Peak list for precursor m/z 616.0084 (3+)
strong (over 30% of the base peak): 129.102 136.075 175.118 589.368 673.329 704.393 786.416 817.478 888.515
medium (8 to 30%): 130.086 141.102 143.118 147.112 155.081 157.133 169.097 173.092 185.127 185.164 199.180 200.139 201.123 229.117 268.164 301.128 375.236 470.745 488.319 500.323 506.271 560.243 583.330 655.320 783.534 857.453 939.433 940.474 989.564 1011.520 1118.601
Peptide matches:
1. YHTSALLATALDTLSLR, 0.99
Cleavages seen: 12 of 16
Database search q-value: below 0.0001
Protein: Protein misato (100122457, A0A7M7G854)
Organism: Nasonia vitripennis
Precursor neutral mass: 1845.003 Da
Peak annotations: 136.075 is imm(Y), 155.081 is internal AT-H2O, 157.133 is internal AL-CO, 173.092 is internal AT, 175.118 is y1, 185.127 is internal AL, 201.123 is internal LS, 229.117 is internal LD, 301.128 is b2, 375.236 is y3, 470.745 is b9-H2O²⁺, 488.319 is y4, 506.271 is b10-H2O²⁺, 560.243 is b5, 589.368 is y5, 655.320 is b6-H2O, 673.329 is b6, 704.393 is y6, 786.416 is b7, 817.478 is y7, 857.453 is b8, 888.515 is y8, 989.564 is y9, 1011.520 is b10-H2O

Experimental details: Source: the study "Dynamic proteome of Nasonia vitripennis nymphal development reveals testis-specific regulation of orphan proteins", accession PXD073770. Sample from Nasonia vitripennis. Digestion enzyme: trypsin. The instrument in this experiment was Q Exactive HF.